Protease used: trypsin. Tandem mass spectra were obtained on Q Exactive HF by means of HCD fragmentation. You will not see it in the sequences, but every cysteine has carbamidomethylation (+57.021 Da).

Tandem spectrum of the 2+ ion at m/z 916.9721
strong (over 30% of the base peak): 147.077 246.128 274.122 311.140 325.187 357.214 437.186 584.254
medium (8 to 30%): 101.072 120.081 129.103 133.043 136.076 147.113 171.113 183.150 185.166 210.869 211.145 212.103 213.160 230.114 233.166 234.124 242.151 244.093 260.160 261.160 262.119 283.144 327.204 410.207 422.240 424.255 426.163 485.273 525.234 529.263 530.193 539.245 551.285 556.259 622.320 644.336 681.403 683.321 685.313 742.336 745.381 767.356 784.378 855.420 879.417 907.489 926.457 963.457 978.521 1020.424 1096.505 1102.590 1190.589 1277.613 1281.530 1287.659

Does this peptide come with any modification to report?
Modifications to report: none.

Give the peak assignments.
147.077  y1
260.160  y2
357.214  y3
485.273  y4
907.489  y8
978.521  y9
685.313  b7
784.378  b8
855.420  b9
926.457  b10
242.151  y2-H2O
767.356  b8-NH3
101.072  imm Q

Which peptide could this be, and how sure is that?
LANDAEAVAAPEPVQPLQ
Estimated probability: 99%

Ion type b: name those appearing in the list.
b7, b8, b9 and b10.

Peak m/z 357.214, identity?
m/z 357.214 is due to y3, that is, the last 3 residues (PLQ), charge 1+.

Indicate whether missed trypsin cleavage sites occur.
No missed cleavages.